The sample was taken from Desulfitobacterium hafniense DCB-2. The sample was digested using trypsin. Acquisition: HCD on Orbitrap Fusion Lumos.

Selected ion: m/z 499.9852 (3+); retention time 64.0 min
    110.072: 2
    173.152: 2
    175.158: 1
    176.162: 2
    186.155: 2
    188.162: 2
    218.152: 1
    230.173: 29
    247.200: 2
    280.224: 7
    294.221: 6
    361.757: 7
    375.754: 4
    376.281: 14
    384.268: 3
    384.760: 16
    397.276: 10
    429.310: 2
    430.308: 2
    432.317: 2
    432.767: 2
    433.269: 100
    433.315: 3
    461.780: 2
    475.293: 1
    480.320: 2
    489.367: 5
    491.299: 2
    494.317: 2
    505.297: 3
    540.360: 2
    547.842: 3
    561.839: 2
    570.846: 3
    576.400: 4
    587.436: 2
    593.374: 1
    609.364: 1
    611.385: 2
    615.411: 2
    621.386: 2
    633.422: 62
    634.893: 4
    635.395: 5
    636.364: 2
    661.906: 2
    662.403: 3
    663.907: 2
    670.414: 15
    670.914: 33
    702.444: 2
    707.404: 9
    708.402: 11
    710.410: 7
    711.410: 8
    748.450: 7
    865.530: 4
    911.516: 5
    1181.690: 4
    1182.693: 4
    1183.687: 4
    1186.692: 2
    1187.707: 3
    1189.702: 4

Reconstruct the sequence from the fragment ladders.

The precursor at m/z 499.9852, charge 3+, has a neutral mass of 1496.934 Da.

y ions: C-terminus first, starting mass water plus a proton (19.018):
y1 376.281: +357.263 = K(+229.16)
y2 489.367: +113.086 = L/I
y3 576.400: +87.033 = S
y4 633.422: +57.022 = G
y5 748.450: +115.028 = maybe D
y6 911.516: +163.066 = Y
MH+ minus the last y ion: 586.43 = K(+229.16) with the terminal +229.16

b series, read from the N-terminus, beginning at a proton (1.007):
b1 587.436: +586.429 = K(+229.16) with the terminal +229.16
b3 865.530: +278.094 = tentatively D + Y, or F + M, or M + M(+15.99), order unknown

What the steps support is [+229.1629]-K[+229.1629]Y<115.028>GSLK[+229.1629]; they leave the rest open. Each L may be isoleucine.

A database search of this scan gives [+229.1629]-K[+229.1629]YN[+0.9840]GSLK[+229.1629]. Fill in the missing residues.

N[+0.9840] weighs 115.027, for the gap of 115.028.
Calculated mass 1496.917 Da; observed 1496.934 Da.

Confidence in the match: confident
Peaks accounted for:
433.269  b3++
633.422  y4
230.173  whole tag
376.281  y1
748.450  y5
294.221  b1++
911.516  y6
489.367  y2
375.754  b2++
865.530  b3
576.400  y3
505.297  b5++
587.436  b1
615.411  y4-H2O
461.780  b4++
561.839  b6++